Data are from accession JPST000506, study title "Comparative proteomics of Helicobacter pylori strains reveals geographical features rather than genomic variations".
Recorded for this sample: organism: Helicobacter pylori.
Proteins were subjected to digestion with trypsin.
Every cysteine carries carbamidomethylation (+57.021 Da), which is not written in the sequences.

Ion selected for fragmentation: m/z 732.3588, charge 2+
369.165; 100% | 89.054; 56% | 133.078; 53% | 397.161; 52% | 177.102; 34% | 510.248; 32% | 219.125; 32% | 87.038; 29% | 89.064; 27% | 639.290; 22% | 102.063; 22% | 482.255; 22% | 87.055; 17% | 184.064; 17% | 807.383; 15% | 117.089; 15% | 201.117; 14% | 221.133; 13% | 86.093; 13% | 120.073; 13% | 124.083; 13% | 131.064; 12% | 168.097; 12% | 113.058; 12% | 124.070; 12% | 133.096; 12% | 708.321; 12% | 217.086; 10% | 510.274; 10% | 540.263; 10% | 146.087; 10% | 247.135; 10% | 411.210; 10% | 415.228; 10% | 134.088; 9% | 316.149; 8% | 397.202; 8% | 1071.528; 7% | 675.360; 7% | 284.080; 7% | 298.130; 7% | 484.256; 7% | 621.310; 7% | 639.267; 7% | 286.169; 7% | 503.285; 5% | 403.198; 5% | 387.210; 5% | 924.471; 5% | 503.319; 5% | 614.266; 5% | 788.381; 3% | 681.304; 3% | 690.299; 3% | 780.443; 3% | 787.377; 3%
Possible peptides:
  (pyro)-QGDIIESVVFSSSL, strong
Modifications: cyclisation to pyroglutamate on the N-terminus
Formula: C65H102N14O24
Explained intensity: 17%
Backbone bonds with an ion: 5 of 13
Protein's organism: Helicobacter pylori
What each peak is:
369.165; 100% unknown | 89.054; 56% unknown | 133.078; 53% unknown | 397.161; 52% unknown | 177.102; 34% unknown | 510.248; 32% b5 | 219.125; 32% unknown | 87.038; 29% unknown | 89.064; 27% unknown | 639.290; 22% b6 | 102.063; 22% unknown | 482.255; 22% a5 | 87.055; 17% unknown | 184.064; 17% unknown | 807.383; 15% b8-H2O | 117.089; 15% unknown | 201.117; 14% unknown | 221.133; 13% unknown | 86.093; 13% imm(L/I) | 120.073; 13% unknown | 124.083; 13% unknown | 131.064; 12% unknown | 168.097; 12% unknown | 113.058; 12% unknown | 124.070; 12% unknown | 133.096; 12% unknown | 708.321; 12% b7-H2O | 217.086; 10% unknown | 510.274; 10% unknown | 540.263; 10% y5 | 146.087; 10% unknown | 247.135; 10% unknown | 411.210; 10% unknown | 415.228; 10% unknown | 134.088; 9% unknown | 316.149; 8% unknown | 397.202; 8% unknown | 1071.528; 7% b10 | 675.360; 7% unknown | 284.080; 7% b3 | 298.130; 7% unknown | 484.256; 7% unknown | 621.310; 7% y6-H2O | 639.267; 7% unknown | 286.169; 7% unknown | 503.285; 5% unknown | 403.198; 5% unknown | 387.210; 5% unknown | 924.471; 5% b9 | 503.319; 5% unknown | 614.266; 5% unknown | 788.381; 3% unknown | 681.304; 3% unknown | 690.299; 3% unknown | 780.443; 3% unknown | 787.377; 3% unknown